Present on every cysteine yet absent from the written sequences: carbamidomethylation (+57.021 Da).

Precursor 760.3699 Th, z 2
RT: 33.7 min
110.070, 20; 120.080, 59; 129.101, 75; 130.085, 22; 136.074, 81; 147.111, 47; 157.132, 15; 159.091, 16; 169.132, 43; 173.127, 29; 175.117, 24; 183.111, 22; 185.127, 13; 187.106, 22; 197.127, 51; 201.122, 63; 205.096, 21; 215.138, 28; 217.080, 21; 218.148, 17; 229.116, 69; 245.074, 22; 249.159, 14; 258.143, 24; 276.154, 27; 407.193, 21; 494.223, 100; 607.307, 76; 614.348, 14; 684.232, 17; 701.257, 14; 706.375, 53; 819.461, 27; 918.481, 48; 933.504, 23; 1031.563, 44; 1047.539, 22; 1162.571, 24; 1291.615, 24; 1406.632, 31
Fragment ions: 147.111 y1; 276.154 y2; 407.193 y3; 494.223 y4; 607.307 y5; 706.375 y6; 819.461 y7; 933.504 y8; 1047.539 y9; 1162.571 y10; 1291.615 y11; 1406.632 y12; 229.116 b2; 129.101 y1-H2O; 130.085 y1-NH3; 258.143 y2-H2O; 684.232 b6-NH3; 201.122 a2; 217.080 internal DE-CO; 245.074 internal DE
Proposed peptide: IDEDNNLVISMEK
Match confidence: secure, 99%
Not ruled out: none in contention
Elemental formula: C63H106N16O25S
Precursor mass error: +1.1 ppm
Bonds covered: 12 of 12
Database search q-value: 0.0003
Neutral mass: 1518.725 Da

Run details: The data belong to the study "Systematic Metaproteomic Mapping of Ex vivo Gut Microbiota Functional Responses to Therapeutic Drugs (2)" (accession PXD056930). Enzyme used for proteolysis: trypsin. Fragment spectra were generated by HCD and measured on Orbitrap Exploris 480.